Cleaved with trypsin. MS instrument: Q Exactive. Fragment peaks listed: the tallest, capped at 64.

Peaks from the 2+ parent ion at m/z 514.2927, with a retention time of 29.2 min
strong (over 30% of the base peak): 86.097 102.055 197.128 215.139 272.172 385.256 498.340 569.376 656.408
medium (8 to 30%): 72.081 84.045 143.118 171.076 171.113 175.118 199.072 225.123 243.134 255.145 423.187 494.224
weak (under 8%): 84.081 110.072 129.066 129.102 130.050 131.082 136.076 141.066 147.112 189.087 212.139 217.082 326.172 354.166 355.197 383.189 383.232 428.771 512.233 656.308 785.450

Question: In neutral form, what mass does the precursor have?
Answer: 1026.571 Da, i.e. (m/z − 1.00728) × 2.

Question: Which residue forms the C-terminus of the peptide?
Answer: R (arginine).

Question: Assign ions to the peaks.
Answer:
175.118 → y1
272.172 → y2
385.256 → y3
498.340 → y4
569.376 → y5
656.408 → y6
785.450 → y7
243.134 → b2
255.145 → y2-NH3
225.123 → b2-H2O
354.166 → b3-H2O
512.233 → b5-H2O
102.055 → a1
215.139 → a2
189.087 → int(ES-CO)
199.072 → int(ES-H2O)
217.082 → int(ES)
84.045 → imm. E-H2O
86.097 → imm. L/I

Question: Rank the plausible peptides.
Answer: ELESALLPR
Probability correct: 99%

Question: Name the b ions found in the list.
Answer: b2.

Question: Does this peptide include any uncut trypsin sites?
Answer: No, none.